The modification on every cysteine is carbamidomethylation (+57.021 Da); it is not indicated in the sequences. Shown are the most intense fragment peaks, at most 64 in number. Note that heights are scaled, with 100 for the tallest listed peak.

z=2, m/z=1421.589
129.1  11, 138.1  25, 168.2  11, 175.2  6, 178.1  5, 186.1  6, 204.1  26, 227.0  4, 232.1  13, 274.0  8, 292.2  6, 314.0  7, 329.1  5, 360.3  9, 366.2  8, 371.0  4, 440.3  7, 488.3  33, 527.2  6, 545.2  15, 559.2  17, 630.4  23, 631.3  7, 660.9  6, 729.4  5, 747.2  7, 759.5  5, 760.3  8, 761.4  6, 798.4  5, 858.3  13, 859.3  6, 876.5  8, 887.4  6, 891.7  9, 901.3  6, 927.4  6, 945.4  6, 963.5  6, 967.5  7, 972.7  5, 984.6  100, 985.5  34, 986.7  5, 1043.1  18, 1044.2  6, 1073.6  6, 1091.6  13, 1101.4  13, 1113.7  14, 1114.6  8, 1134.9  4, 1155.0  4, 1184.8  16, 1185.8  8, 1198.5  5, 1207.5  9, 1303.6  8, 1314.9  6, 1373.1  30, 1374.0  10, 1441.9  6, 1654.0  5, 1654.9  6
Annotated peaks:
y10: 984.6
y10 M+1: 985.5
y5: 488.3
y7: 630.4
y20++: 1043.1
y6: 559.2
y12: 1184.8
b6-H3PO4: 545.2
y11: 1113.7
y2: 232.1
b11-H3PO4: 1091.6
y3: 360.3
y17++: 891.7
y24-H3PO4++: 1207.5
y12 M+1: 1185.8
y11 M+1: 1114.6
b9-H3PO4: 876.5
b13-H3PO4: 1303.6
b8-H3PO4: 747.2
y7 M+1: 631.3
y10-NH3: 967.5
b3-H2O: 314.0
y14: 1441.9
b10-H3PO4: 963.5
y16 M+1: 1654.9
y9: 887.4
y8: 759.5
y16: 1654.0
Top candidate: TTESGS(ph)DSESKPDQEAEPQEAAGAQGR
Match confidence: low
Lower-ranked matches: T(ph)TESGSDSESKPDQEAEPQEAAGAQGR (very low); TTES(ph)GSDSESKPDQEAEPQEAAGAQGR (very low); TTESGSDSES(ph)KPDQEAEPQEAAGAQGR (very low)
Same sequence; the site is what is uncertain.
Precursor neutral mass: 2841.163 Da

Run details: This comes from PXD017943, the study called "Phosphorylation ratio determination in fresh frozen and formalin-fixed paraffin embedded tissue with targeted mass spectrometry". Material from Homo sapiens was analysed. Recorded for this sample: material: fresh frozen brain tissue; clinical group: normal brain. Instrument = Orbitrap Fusion Lumos. Fragment m/z values are accurate only to about 0.5.